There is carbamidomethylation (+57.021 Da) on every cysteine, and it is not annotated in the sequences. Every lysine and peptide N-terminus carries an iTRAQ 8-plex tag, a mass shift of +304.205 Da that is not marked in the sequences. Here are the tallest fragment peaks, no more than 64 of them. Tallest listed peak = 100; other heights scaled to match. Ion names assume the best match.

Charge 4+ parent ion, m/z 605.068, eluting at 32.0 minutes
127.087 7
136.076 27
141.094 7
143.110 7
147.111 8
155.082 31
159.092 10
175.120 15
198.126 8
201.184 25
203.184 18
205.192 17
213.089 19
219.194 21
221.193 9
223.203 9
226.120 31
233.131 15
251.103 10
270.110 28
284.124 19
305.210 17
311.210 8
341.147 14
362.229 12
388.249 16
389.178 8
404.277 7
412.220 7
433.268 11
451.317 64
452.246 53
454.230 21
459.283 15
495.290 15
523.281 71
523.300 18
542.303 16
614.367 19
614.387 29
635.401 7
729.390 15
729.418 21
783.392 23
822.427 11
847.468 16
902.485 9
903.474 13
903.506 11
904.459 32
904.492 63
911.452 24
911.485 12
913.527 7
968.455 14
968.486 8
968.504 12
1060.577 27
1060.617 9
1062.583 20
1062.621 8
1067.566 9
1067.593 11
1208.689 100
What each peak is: immonium Y at 136.076, internal PGA at 226.120, internal GPD at 270.110, internal PDA at 284.124, intact tag at 305.210, internal GPDA at 341.147, internal PYQ at 389.178, y1 at 451.317, b1 at 452.246, internal PGALD at 454.230, b2-CH4SO at 459.283, a2 at 495.290, b2 at 523.281, y2 at 614.387, y3 at 729.418, b4 at 783.392, b5 at 911.452, y5 at 913.527, b6 at 968.486, y7 at 1067.593
Best match: M[Oxidation]APYQGPDAVPGALDYK
P(correct): 99%
Molecular formula: C95[13C]14H169N25[15N]2O32S; Monoisotopic mass: 2416.2558 Da; Matched intensity: 41%; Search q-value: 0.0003; Taxon: Felis catus; Residues whose order the peaks leave open: P3-Y4, P7-V10, P11-G12, A13-L14

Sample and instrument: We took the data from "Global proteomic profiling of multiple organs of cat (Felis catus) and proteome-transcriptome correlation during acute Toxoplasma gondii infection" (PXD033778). Sample origin: Felis catus. The sample: time: 7 days post-infection. The digestion used trypsin. The instrument in this experiment was TripleTOF 5600.